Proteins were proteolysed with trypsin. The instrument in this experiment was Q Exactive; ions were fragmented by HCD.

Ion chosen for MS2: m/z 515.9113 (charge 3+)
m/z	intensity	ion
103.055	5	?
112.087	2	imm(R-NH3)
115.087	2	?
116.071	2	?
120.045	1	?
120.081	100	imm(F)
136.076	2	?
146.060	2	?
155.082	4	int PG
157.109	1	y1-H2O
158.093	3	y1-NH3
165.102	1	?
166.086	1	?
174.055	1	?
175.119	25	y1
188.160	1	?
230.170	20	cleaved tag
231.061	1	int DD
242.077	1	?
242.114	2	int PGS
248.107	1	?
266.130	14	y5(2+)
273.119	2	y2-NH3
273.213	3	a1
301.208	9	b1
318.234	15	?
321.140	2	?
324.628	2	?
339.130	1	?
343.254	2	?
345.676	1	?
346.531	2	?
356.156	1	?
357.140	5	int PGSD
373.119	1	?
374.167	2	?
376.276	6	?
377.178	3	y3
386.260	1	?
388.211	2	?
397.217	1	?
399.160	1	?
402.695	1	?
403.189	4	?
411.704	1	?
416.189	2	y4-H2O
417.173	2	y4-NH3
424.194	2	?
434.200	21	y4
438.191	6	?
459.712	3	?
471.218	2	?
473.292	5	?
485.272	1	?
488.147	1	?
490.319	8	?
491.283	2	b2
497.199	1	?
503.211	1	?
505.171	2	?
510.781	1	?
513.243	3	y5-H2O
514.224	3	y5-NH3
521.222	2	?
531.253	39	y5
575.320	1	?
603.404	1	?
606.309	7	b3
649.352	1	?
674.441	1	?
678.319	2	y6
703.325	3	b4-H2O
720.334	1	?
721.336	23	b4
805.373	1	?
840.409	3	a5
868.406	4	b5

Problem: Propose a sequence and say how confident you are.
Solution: (tmt)-AW(kyn)DDFFPGSDR
Estimated confidence: probable

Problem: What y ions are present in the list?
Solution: y1, y3, y4, y5 and y6.

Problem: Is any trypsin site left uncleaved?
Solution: Missed cleavages: none.

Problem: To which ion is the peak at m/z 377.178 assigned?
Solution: Ion y3 is the peak at m/z 377.178: the last 3 residues (SDR), charge 1+.

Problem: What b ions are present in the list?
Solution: b1, b2, b3, b4 and b5.